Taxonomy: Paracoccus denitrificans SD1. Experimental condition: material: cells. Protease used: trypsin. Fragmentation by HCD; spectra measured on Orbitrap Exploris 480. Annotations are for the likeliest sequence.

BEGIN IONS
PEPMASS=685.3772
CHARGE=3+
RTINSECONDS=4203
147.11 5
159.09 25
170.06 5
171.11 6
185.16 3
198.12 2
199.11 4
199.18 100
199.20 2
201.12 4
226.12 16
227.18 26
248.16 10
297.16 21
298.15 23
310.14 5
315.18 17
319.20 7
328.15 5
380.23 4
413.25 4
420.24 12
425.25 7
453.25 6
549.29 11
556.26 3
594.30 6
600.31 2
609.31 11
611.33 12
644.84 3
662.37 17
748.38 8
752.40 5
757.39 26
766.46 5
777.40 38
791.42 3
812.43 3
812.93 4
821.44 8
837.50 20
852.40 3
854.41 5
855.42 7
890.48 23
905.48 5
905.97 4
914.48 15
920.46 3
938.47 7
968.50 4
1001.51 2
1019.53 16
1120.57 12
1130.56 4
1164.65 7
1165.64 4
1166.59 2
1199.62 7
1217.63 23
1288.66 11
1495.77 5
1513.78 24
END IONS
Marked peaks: 199.18 [a2], 777.40 [y7], 227.18 [b2], 757.39 [y14(2+)], 159.09 [Imm-W], 1513.78 [y14], 1217.63 [y11], 890.48 [y8], 297.16 [internal PQA], 837.50 [b7], 662.37 [y6], 315.18 [internal WK], 1019.53 [y9], 226.12 [internal PQ], 914.48 [y16(2+)], 420.24 [y4], 1120.57 [y10], 609.31 [y11(2+)], 1288.66 [y12], 549.29 [y5], 248.16 [y2], 748.38 [y14-H2O(2+)], 821.44 [y15(2+)], 1199.62 [y11-H2O], 425.25 [internal KPQA], 319.20 [y3], 1164.65 [b10], 171.11 [internal PT-CO], 905.48 [y16-H2O(2+)], 328.15 [internal PTE], 147.11 [y1], 310.14 [internal PTE-H2O], 766.46 [b6], 1495.77 [y14-H2O], 905.97 [y16-NH3(2+)], 812.93 [y15-NH3(2+)], 199.11 [internal PT], 413.25 [b3], 556.26 [internal PTEID], 644.84 [y12(2+)], 812.43 [y15-H2O(2+)], 198.12 [internal PQ-CO], 600.31 [y11-H2O(2+)], 1001.51 [y9-H2O]
Hits:
* LIWKPQAPTEIDLETATK: secure, 99%
Modifications: none
Formula: C94H152N22O29
Monoisotopic mass: 2053.1096 Da
Intensity explained: 84%
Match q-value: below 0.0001
Protein match: Probable transcriptional regulatory protein Pden_1905 (Pden_1905, A1B3A6)
Precursor neutral mass: 2053.110 Da
Order taken from the database: P5-Q6